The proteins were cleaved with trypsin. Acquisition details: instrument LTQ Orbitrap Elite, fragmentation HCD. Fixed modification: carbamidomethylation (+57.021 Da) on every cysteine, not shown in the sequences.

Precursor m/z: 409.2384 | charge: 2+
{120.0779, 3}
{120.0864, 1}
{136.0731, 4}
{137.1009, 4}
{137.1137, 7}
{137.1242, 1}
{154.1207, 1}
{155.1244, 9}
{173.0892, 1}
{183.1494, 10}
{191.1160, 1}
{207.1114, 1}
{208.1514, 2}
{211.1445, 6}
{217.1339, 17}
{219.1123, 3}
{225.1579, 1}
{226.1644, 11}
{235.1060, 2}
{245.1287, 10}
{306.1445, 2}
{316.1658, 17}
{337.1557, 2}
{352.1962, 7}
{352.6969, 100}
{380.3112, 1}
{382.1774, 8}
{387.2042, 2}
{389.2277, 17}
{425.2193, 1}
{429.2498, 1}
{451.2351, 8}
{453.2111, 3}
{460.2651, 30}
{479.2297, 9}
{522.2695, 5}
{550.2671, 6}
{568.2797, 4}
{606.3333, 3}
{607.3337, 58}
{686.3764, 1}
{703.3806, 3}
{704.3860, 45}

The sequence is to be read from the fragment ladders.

With a charge of 2+, the precursor at m/z 409.2384 amounts to 816.462 Da as a neutral molecule.

y ladder, starting at 19.018 for water plus a proton, read from the C-terminus:
y 226.1644: +207.1466 = an open gap
y 389.2277: +163.0633 = Y
y 460.2651: +71.0374 = A
y 607.3337: +147.0686 = F
y 704.3860: +97.0523 = P
From the last y ion to the intact peptide (MH+): 113.08 = L/I

b ions read from the N-terminal end; the starting point is a proton (1.007):
b2 211.1445: +210.1372 = possibly L/I + P (order not shown)
b4 429.2498: +218.1053 = possibly A + F (order not shown)
Remaining mass between the last b ion and MH+ - H2O: 370.21 = an open gap

So far the sequence reads LPFAY{207.1466}, with masses in place of the unread parts. Each L may be isoleucine.

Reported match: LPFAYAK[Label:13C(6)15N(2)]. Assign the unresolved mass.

The gap of 207.1466 is AK[Label:13C(6)15N(2)], calculated 207.146.
Total: 816.463 Da calculated, 816.462 Da from the precursor.

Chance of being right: 0.99
Ion assignments: y1-H2O at 137.11, a2 at 183.15, int. FA-CO at 191.12, int. AY-CO at 207.11, y2-H2O at 208.15, b2 at 211.14, int. PF-CO at 217.13, int. FA at 219.11, y2 at 226.16, int. AY at 235.11, int. PF at 245.13, int. AYA at 306.14, int. PFA at 316.17, y6^2 at 352.70, int. FAY at 382.18, y3 at 389.23, b4 at 429.25, int. FAYA at 453.21, y4 at 460.27, int. PFAY at 479.23, int. PFAYA at 550.27, y5 at 607.33, y6 at 704.39